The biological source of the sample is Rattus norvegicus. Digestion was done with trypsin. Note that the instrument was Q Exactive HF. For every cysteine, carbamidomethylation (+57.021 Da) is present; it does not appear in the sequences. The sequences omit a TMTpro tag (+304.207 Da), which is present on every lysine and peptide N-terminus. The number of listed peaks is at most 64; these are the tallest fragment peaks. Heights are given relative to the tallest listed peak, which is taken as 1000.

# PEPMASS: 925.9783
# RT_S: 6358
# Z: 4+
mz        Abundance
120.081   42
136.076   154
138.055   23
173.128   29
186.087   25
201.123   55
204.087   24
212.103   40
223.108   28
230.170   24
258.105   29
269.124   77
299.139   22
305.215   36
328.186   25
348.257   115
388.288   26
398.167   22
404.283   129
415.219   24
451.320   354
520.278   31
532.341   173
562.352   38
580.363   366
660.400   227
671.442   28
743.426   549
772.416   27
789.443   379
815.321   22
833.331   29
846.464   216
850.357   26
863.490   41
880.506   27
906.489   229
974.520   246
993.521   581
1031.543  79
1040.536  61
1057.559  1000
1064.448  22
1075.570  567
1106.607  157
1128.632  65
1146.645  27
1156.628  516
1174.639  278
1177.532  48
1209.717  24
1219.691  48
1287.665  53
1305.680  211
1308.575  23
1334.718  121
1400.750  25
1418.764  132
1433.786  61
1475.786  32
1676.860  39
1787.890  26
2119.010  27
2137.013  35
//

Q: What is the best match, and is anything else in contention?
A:
1) VQQEGQTVMLGNSEFDSLVDLISYYEK [99%]

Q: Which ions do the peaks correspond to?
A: 1057.559 [b7-H2O], 993.521 [y5], 1075.570 [b7], 743.426 [y3], 1156.628 [b8-H2O], 789.443 [b4], 580.363 [y2], 451.320 [y1], 1174.639 [b8], 974.520 [b6], 906.489 [y4], 660.400 [b3], 846.464 [b5], 1305.680 [b9], 532.341 [b2], 1106.607 [y6], 136.076 [imm Y], 1418.764 [b10], 404.283 [b1], 1334.718 [y8], 1433.786 [y9], 201.123 [TV internal], 1287.665 [b9-H2O], 1219.691 [y7], 120.081 [imm F], 1676.860 [b13], 562.352 [y2-H2O], 305.215 [cleaved tag], 2137.013 [b17-H2O], 1475.786 [b11], 173.128 [TV-CO internal], 1146.645 [a8], 772.416 [b4-NH3], 1787.890 [b14-H2O], 186.087 [GQ internal], 1400.750 [b10-H2O], 328.186 [LVD internal], 415.219 [DSLV internal]

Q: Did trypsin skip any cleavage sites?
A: No missed cleavages.

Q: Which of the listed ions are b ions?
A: b1, b2, b3, b4, b5, b6, b7, b8, b9, b10, b11 and b13.

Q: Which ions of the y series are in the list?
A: y1, y2, y3, y4, y5, y6, y7, y8 and y9.

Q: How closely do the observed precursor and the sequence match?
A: Since the calculated m/z is 925.9782, the error works out to +0.1 ppm.